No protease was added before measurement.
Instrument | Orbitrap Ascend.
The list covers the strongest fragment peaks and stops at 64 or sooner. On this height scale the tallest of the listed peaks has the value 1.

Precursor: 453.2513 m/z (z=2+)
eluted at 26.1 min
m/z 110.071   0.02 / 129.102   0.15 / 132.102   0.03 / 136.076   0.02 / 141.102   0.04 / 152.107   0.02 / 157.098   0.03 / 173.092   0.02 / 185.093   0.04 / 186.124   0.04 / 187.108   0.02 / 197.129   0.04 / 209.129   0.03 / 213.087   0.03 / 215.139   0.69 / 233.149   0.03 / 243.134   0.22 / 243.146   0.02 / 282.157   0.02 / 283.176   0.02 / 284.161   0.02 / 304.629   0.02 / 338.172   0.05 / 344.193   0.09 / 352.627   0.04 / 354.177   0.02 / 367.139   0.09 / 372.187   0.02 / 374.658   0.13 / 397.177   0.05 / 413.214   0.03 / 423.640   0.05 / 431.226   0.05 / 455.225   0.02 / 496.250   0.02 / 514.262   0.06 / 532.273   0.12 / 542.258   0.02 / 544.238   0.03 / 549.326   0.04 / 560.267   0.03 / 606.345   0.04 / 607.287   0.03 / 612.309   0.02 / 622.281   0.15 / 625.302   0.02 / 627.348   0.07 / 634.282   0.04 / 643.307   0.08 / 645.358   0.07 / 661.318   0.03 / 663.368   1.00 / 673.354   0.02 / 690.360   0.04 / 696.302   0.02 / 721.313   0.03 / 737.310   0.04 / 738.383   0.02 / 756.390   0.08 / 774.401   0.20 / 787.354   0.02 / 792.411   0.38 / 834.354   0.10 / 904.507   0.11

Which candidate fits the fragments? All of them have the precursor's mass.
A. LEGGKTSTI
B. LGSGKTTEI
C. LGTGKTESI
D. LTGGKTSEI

A

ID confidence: 0.99
Explained peaks: y1 (132.10), internal GK (186.12), a2 (215.14), y2 (233.15), b2 (243.13), internal GGK (243.15), internal GGKT (344.19), internal EGGK (372.19), y5 (549.33), y6 (606.35), y7-H2O (645.36), y7 (663.37), b7 (673.35), b8-H2O (756.39), b8 (774.40), y8 (792.41)